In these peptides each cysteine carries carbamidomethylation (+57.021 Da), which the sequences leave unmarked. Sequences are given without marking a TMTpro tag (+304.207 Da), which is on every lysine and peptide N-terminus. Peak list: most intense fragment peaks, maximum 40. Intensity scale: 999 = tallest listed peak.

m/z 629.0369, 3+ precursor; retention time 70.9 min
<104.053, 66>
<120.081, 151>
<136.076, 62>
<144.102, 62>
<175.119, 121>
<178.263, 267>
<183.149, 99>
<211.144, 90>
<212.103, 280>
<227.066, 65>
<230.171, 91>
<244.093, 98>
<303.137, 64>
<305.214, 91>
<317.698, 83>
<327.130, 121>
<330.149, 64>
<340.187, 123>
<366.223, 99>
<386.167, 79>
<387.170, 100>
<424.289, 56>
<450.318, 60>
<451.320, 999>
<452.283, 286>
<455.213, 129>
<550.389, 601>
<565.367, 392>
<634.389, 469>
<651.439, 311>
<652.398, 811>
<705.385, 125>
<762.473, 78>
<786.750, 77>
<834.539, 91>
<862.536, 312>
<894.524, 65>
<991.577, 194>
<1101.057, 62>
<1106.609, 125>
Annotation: 120.08 [imm. F]; 183.15 [PL-CO internal]; 211.14 [PL internal]; 244.09 [DQ internal]; 305.21 [tag ion]; 340.19 [PLE internal]; 424.29 [a1]; 451.32 [y1]; 452.28 [b1]; 455.21 [PLED internal]; 550.39 [y2]; 565.37 [b2]; 634.39 [b3-H2O]; 651.44 [y3]; 652.40 [b3]; 762.47 [y4-NH3]; 834.54 [a5]; 862.54 [b5]; 894.52 [y5]; 991.58 [b6]; 1106.61 [b7]
Peptide candidates: {"FISPLEDQTVK": 0.99}
Modifications: only the fixed ones
Formula: C74[13C]14H143N15[15N]4O25
Cleavages seen: 9 of 10
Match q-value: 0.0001
Source protein: Titin (Ttn, A2ASS6)
Protein's organism: Mus musculus
Neutral mass: 1884.089 Da
Stretches of unproven order: P4-L5

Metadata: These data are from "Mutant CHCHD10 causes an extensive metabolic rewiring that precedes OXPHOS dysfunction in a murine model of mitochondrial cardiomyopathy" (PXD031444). Organism of origin: Mus musculus. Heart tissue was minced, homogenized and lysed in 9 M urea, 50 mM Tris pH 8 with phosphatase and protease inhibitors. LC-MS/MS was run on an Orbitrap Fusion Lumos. Protein digestion was performed with trypsin. Recorded with HCD fragmentation (instrument: Orbitrap Fusion Lumos).